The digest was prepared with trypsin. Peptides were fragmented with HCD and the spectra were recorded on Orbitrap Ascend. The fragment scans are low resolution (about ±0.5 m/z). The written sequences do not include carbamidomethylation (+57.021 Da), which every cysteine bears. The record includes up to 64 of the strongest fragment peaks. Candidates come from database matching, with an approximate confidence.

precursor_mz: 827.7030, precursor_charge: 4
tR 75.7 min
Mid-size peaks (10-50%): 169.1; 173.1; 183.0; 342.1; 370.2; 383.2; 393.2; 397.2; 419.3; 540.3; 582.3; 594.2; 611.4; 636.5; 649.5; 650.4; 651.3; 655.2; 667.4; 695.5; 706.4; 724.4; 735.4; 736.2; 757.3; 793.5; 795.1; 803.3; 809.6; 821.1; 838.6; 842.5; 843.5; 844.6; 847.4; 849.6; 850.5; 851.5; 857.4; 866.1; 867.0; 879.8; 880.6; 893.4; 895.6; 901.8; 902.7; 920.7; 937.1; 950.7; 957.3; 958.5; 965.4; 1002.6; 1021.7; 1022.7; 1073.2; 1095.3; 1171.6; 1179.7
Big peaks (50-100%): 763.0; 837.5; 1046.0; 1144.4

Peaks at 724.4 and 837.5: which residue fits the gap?
The step is 113.1; leucine or isoleucine (L/I) has residue mass 113.1 and matches it.

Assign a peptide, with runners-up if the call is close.
GPVTNAAILLAPVSMLSSDFR(+10.01)PSLPLPHFNK(+8.01)
Chance of being right: 99%
Lower-ranked matches: none

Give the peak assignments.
[(540.3, "b6"), (594.2, "b7-NH3"), (611.4, "b7"), (650.4, "y5"), (651.3, "y5 13C"), (706.4, "b8-H2O"), (724.4, "b8"), (763.0, "y20^3 or y6"), (793.5, "y13^2"), (809.6, "b17-H2O^2 or a9"), (837.5, "b9"), (838.6, "b9 13C"), (842.5, "y7-H2O"), (880.6, "y15^2"), (937.1, "y16^2"), (950.7, "b10"), (1002.6, "y17^2"), (1021.7, "b11"), (1022.7, "b11 13C"), (1046.0, "y18^2"), (1144.4, "y20^2"), (1179.7, "y21^2")]

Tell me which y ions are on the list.
y5, y13, y15, y16, y17, y18, y20 and y21.